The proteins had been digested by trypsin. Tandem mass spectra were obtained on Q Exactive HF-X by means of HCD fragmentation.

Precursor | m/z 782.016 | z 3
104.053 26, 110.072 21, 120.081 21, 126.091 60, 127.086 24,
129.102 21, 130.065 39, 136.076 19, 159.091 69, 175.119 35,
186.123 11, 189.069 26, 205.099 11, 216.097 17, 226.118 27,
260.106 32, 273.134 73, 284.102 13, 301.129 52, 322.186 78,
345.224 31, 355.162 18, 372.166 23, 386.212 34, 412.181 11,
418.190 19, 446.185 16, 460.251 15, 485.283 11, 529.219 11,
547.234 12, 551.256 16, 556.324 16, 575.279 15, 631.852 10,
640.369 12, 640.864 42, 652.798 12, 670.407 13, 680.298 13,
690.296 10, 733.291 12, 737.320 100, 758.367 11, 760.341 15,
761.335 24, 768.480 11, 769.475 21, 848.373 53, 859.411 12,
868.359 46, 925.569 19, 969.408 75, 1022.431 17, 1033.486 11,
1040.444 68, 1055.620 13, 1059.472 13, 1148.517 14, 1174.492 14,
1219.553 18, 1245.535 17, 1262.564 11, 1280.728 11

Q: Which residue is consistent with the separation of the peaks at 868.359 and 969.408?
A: Gap of 101.049 observed, consistent with residue mass 101.048 for threonine (T).

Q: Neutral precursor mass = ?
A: In daltons, 2343.026, from (m/z − 1.00728) × 3.

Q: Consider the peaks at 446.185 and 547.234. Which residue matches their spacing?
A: The spacing comes out at 101.049. That corresponds to threonine (T), residue mass 101.048.

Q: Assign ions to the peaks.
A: 175.12 -> y1 +R, 322.19 -> y2 +F, 551.26 -> y4 +ND, 680.30 -> y5 +E, 737.32 -> y6 +G, 868.36 -> y7 +M, 969.41 -> y8 +T, 1040.44 -> y9 +A, 189.07 -> b2 +MG, 260.11 -> b3 +A, 446.19 -> b4 +W, 547.23 -> b5 +T, 733.29 -> b7 +GE, 652.80 -> b12++, 1022.43 -> y9-H2O, 529.22 -> b5-H2O, 418.19 -> a4, 216.10 -> int TN, 104.05 -> Imm-M, 120.08 -> Imm-F, 126.09 -> Imm-K(ac)-NH3, 159.09 -> Imm-W

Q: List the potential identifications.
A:
- MGAWTGESK[Acetyl]TNVATMGENDFR (confidence 0.99)